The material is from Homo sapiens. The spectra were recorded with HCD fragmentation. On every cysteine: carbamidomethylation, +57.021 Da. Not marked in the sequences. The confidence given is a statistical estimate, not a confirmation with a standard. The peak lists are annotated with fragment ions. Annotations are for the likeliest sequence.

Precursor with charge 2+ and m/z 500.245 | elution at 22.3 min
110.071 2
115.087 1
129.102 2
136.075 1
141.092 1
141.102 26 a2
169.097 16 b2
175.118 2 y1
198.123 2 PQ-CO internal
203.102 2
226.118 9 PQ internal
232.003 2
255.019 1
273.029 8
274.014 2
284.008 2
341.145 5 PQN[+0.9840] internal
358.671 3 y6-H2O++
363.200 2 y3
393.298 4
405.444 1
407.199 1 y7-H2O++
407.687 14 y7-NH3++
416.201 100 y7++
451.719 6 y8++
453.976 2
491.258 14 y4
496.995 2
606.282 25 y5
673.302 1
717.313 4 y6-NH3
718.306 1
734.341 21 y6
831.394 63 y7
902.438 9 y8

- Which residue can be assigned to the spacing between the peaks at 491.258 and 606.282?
  Peak-to-peak difference 115.024; matches asparagine (N) with deamidation, residue mass 115.027.

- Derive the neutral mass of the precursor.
  Neutral mass: 998.475 Da; formula: (m/z − 1.00728) × 2.

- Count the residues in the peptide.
  9 residues in total.

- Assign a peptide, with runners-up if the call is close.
  PAPQN[+0.9840]QTSR
Probability: 95%